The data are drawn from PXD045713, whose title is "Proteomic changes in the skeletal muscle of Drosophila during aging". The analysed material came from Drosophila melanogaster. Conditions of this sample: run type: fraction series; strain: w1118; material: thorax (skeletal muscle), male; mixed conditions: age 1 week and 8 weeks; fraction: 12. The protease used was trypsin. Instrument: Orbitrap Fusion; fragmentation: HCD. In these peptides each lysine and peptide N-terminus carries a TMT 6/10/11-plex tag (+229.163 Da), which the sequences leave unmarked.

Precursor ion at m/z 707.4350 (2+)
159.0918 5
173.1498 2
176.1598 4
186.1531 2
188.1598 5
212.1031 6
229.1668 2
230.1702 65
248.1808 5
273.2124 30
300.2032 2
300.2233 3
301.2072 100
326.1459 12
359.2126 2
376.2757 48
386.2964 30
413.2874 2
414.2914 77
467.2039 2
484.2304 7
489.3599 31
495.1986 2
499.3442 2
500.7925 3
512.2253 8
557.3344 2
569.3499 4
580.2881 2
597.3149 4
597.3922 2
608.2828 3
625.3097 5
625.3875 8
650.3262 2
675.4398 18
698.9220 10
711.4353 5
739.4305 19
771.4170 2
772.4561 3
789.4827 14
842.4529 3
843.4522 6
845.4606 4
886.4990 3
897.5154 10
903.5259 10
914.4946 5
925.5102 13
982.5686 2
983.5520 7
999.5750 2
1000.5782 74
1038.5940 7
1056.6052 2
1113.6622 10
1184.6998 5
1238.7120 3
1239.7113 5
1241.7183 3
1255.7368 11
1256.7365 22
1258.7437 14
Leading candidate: ALPNNWLK (0.99)
Calculated monoisotopic mass: 1412.8546 Da
Mass error: +0.6 ppm
Source protein: alpha-glucosidase (CD98hc, A0A0B4KGE4)
Location: 284-291
Taxon: Drosophila melanogaster
Labelled peaks:
159.0918,Imm-W
212.1031,internal PN
230.1702,cleaved tag
273.2124,a(1)
301.2072,b(1)
326.1459,internal PNN
376.2757,y(1)
386.2964,a(2)
414.2914,b(2)
489.3599,y(2)
500.7925,y(6)²⁺
512.2253,internal PNNW
557.3344,y(7)²⁺
597.3922,a(4)
625.3097,internal PNNWL
625.3875,b(4)
675.4398,y(3)
698.9220,precursor-NH3²⁺
711.4353,a(5)
739.4305,b(5)
772.4561,y(4)-NH3
789.4827,y(4)
886.4990,y(5)-NH3
897.5154,a(6)
903.5259,y(5)
925.5102,b(6)
983.5520,y(6)-NH3
1000.5782,y(6)
1038.5940,b(7)
1113.6622,y(7)